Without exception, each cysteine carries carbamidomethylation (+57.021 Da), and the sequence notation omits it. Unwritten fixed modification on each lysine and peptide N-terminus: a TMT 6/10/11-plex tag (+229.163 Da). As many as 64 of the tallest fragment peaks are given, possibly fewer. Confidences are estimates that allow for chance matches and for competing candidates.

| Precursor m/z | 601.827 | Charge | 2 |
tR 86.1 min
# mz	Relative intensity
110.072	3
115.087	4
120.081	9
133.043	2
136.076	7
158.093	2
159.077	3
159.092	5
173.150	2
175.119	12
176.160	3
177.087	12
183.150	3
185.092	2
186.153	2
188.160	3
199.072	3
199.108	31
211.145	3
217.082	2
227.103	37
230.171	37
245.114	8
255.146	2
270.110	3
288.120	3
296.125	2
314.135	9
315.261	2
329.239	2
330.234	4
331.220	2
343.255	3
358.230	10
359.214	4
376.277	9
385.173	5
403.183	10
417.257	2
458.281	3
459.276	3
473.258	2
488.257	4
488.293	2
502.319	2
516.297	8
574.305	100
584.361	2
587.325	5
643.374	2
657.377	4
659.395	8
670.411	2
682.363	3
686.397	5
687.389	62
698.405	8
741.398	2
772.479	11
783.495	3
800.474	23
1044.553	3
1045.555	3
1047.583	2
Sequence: QTDLLPESA
ID confidence: firm
Formula: C49[13C]4H88N11[15N]O19 | Theoretical neutral mass: 1201.6393 Da | Explained intensity: 70% | Cleavages seen: 6 of 8 | Peptide ends: one end was not made by the enzyme | Order not fixed by the main ion series: P6-E7, S8-A9
Annotated peaks:
- y2-H2O+, 159.077
- y2+, 177.087
- int. LP-CO, 183.150
- int. TD-H2O, 199.072
- int. PE-CO, 199.108
- int. LP, 211.145
- int. TD, 217.082
- int. PE, 227.103
- whole tag, 230.171
- y3-H2O+, 288.120
- int. PES-H2O, 296.125
- int. PES, 314.135
- a1+, 330.234
- b1+, 358.230
- y4-H2O+, 385.173
- y4+, 403.183
- b2+, 459.276
- b3+, 574.305
- a4+, 659.395
- b4+, 687.389
- a5+, 772.479
- b5+, 800.474

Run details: Sample origin: Saccharomyces cerevisiae. Recorded for this sample: strain: BY4743 (diploid); material: isolated nuclei. The digestion used trypsin. Tandem mass spectra were obtained on Q Exactive.